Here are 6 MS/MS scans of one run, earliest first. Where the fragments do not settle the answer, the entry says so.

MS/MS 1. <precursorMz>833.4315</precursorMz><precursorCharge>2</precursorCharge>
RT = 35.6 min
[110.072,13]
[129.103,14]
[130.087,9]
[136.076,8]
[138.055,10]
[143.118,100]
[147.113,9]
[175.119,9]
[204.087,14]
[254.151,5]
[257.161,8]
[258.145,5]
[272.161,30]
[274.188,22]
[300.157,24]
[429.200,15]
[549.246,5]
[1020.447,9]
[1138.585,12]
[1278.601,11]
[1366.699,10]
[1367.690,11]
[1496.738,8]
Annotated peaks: 143.118: a1, 272.161: a2, 300.157: b2, 429.200: b3, 129.103: y1-18, 1138.585: y9, 1278.601: b10, 1366.699: y11, 147.113: y1, 130.087: y1-17, 136.076: immonium Y, 257.161: y2-18, 258.145: y2-17
Plausible peptides: {"[+57.0215]-LEEVNTYRTDLQK": "35%", "LE[+57.0215]EVNTYRTDLQK": "5%"}
The doubt is over which residue is modified.

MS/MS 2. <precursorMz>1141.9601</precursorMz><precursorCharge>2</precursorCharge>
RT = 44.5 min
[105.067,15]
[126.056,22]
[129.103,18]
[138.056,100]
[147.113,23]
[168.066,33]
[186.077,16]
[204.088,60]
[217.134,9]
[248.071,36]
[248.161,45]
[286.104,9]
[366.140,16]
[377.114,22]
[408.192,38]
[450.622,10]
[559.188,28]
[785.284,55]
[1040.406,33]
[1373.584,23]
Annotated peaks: 785.284: y6, 248.161: y2, 408.192: y3, 248.071: b2, 1040.406: y9, 559.188: y4, 147.113: y1, 1373.584: y12, 377.114: b3, 129.103: y1-18
Plausible peptides: {"SC[+57.0215]ESDSPFPVHPGTPEC[+47.9847]C[+57.0215]TK": "40%"}

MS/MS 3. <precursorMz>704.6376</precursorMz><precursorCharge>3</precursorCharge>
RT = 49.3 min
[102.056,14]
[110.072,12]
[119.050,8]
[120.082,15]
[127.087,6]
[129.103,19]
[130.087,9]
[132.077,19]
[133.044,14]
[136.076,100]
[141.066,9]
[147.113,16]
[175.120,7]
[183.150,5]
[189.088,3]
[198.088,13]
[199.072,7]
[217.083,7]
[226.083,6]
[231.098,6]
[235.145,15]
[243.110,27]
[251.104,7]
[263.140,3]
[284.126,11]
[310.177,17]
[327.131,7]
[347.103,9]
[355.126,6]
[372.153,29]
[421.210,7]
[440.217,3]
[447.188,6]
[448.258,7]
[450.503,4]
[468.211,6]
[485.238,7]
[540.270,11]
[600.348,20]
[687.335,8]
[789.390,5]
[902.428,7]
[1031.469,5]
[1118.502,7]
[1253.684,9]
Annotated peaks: 136.076: immonium Y, 372.153: b3, 243.110: b2, 129.103: y1-18, 310.177: y2, 147.113: y1, 120.082: immonium F, 133.044: immonium C(cam), 102.056: immonium E, 540.270: y4, 347.103: int. C[+57.0215]AD, 130.087: y1-17, 687.335: y5, 485.238: b4, 1118.502: y9, 902.428: y7, 251.104: int. YS, 199.072: int. SE-18, 421.210: y3-18, 217.083: int. SE, 468.211: b4-17, 231.098: int. TE, 355.126: b3-17, 226.083: b2-17, 1031.469: y8, 189.088: int. SE-28
Plausible peptides: {"[+57.0215]-GQELC[+57.0215]ADYSENTFTEYK": "70%"}

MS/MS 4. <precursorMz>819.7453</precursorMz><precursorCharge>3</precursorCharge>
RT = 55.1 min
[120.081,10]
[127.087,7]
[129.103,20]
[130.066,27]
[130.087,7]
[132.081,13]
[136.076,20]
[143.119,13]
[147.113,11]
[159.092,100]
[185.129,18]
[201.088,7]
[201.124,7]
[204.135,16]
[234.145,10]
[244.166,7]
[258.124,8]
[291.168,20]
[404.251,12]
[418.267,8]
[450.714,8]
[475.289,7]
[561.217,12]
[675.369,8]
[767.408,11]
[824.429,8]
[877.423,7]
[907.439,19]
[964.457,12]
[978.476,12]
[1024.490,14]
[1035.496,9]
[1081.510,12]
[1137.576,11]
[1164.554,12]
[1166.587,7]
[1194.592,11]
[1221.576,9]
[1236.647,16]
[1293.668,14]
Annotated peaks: 159.092: immonium W, 129.103: y1-18, 185.129: b2, 1236.647: b12, 1024.490: b10, 964.457: y9, 1137.576: b11, 147.113: y1, 767.408: b8, 234.145: y2, 1035.496: y10, 1221.576: y11, 418.267: y4, 258.124: int. WA, 675.369: y6, 877.423: y8, 201.124: y4-17^2+, 130.087: y1-17
Plausible peptides: {"LAVTTHGSPC[+57.0215]LVWASSDAE[+57.0215]ALSK": "40%"}

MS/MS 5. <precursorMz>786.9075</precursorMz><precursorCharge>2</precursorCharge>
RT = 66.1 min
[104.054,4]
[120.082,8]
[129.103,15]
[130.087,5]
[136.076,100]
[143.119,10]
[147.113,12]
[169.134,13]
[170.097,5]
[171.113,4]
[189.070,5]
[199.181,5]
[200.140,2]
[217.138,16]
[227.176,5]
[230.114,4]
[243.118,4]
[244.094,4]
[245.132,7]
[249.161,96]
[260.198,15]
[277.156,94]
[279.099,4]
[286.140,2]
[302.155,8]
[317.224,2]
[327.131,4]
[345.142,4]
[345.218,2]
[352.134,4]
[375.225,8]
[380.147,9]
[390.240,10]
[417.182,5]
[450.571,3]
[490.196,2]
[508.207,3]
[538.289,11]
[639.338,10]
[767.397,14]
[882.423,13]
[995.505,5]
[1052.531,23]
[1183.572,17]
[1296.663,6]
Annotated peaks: 136.076: immonium Y, 249.161: a2, 277.156: b2, 1052.531: y10, 1183.572: y11, 217.138: int. IM-28, 129.103: y1-18, 260.198: y2, 767.397: y7, 882.423: y8, 147.113: y1, 538.289: y4, 639.338: y5, 390.240: b3, 143.119: int. GL-28, 380.147: int. TYD, 302.155: int. IMG, 375.225: y3, 245.132: int. IM, 1296.663: y12, 227.176: int. LI, 995.505: y9, 417.182: int. MGLD, 199.181: int. LI-28, 189.070: int. MG, 130.087: y1-17, 104.054: immonium M, 171.113: int. GL, 279.099: int. YD, 230.114: int. GAT, 345.142: int. DGAT, 244.094: int. DGA, 286.140: int. GLD
Plausible peptides: {"YLIMGLDGATYDLK": "99%"}
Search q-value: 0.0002
Specificity: one end was not made by the enzyme
Order taken from the database: Y1-L2, G8-A9

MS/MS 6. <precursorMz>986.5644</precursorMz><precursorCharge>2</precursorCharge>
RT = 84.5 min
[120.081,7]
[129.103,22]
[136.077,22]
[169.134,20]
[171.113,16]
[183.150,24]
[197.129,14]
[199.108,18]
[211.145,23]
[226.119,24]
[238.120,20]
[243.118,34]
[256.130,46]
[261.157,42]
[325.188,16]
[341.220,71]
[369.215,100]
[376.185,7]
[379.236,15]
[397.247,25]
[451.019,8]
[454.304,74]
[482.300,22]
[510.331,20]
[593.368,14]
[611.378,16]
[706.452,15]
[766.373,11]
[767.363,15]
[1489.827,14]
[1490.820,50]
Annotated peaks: 369.215: b4, 454.304: a5, 341.220: a4, 1490.820: y13, 256.130: int. PTG, 261.157: y2, 397.247: int. LPVS, 183.150: a2, 211.145: b2, 482.300: b5, 129.103: y1-18, 136.077: immonium Y, 238.120: int. PTG-18, 510.331: int. PVSLL, 611.378: int. PVSLLT, 767.363: y6, 376.185: y3
Plausible peptides: {"LPTGLPVSLLTLYLDN[+0.9840]NK": "80%"}

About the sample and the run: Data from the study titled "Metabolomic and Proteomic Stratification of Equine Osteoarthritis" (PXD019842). Taxon: Equus caballus. Sample conditions: material: synovial fluid; extract: ProteoMiner depleted. The digesting enzyme was trypsin. The instrument in this experiment was Q Exactive.